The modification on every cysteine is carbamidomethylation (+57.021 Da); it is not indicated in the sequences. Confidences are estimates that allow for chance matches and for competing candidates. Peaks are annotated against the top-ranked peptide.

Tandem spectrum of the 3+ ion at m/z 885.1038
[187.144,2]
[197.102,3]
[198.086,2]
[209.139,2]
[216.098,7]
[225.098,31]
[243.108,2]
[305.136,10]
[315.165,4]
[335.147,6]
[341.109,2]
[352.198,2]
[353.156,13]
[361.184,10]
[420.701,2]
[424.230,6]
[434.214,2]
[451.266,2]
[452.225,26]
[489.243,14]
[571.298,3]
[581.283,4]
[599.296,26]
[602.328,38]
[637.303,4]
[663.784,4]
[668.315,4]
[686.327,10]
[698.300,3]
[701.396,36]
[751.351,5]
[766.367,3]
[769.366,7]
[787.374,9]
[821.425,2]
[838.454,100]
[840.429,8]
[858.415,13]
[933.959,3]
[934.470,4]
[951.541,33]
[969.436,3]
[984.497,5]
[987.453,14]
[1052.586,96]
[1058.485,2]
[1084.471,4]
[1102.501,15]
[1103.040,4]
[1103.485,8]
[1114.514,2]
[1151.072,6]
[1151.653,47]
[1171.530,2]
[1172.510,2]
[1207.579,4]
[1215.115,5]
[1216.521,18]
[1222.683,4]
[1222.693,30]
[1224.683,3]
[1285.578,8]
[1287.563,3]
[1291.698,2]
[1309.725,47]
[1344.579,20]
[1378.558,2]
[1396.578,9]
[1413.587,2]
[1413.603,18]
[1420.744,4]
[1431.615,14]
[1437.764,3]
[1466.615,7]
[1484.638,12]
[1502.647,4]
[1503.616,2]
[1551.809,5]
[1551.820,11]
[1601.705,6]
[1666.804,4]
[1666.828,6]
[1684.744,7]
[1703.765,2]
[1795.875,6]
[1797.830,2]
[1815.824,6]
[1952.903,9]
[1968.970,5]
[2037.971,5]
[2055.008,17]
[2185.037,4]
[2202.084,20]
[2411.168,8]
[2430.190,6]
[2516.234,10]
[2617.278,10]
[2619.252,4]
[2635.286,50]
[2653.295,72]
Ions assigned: 361.184 [y3 +GER] | 489.243 [y4 +Q] | 602.328 [y5 +I] | 701.396 [y6 +V] | 838.454 [y7 +H] | 951.541 [y8 +I] | 1052.586 [y9 +T] | 1151.653 [y10 +V] | 1222.693 [y11 +A] | 1309.725 [y12 +S] | 1437.764 [y13 +Q] | 1551.820 [y14 +N] | 1795.875 [y16 +ED] | 933.959 [y17++ +A] | 984.497 [y18++ +T] | 2055.008 [y19 +S] | 2202.084 [y20 +F] | 1151.072 [y21++ +V] | 1215.115 [y22++ +Q] | 2516.234 [y23 +S] | 225.098 [b2 +HS] | 353.156 [b3 +Q] | 452.225 [b4 +V] | 599.296 [b5 +F] | 686.327 [b6 +S] | 787.374 [b7 +T] | 858.415 [b8 +A] | 987.453 [b9 +E] | 1216.521 [b11 +DN] | 1344.579 [b12 +Q] | 1431.615 [b13 +S] | 1502.647 [b14 +A] | 1601.705 [b15 +V] | 1952.903 [b18 +TIH] | 821.425 [y7-NH3] | 1291.698 [y12-H2O] | 1420.744 [y13-NH3] | 2037.971 [y19-NH3] | 2185.037 [y20-NH3] | 2411.168 [y22-H2O] | 335.147 [b3-H2O] | 434.214 [b4-H2O] | 581.283 [b5-H2O] | 668.315 [b6-H2O] | 769.366 [b7-H2O] | 420.701 [b8-H2O++] | 969.436 [b9-H2O] | 1084.471 [b10-H2O] | 663.784 [b12-H2O++] | 1413.603 [b13-H2O] | 1484.638 [b14-H2O] | 1684.744 [b16-H2O] | 1797.830 [b17-H2O] | 197.102 [a2] | 424.230 [a4] | 571.298 [a5] | 2653.295 [parent] | 198.086 [SQ-H2O internal] | 216.098 [SQ internal] | 243.108 [NQ internal] | 315.165 [SQV internal] | 352.198 [TIH internal] | 451.266 [VTIH internal]
Interpretation: HSQVFSTAEDNQSAVTIHVIQGER, 0.55; alternatively HSQVFSTAEDNQSAVTIHVLQGER, 0.45
Mass alone cannot separate the I and L versions.
Observed mass: 2652.290 Da

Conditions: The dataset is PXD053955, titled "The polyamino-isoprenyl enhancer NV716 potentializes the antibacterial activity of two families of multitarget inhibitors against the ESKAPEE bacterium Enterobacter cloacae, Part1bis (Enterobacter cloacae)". Sample species: Enterobacter cloacae. Proteins were proteolysed with trypsin. MS instrument: Q Exactive Plus. The software merged each recognised isotope cluster into one peak at charge 1.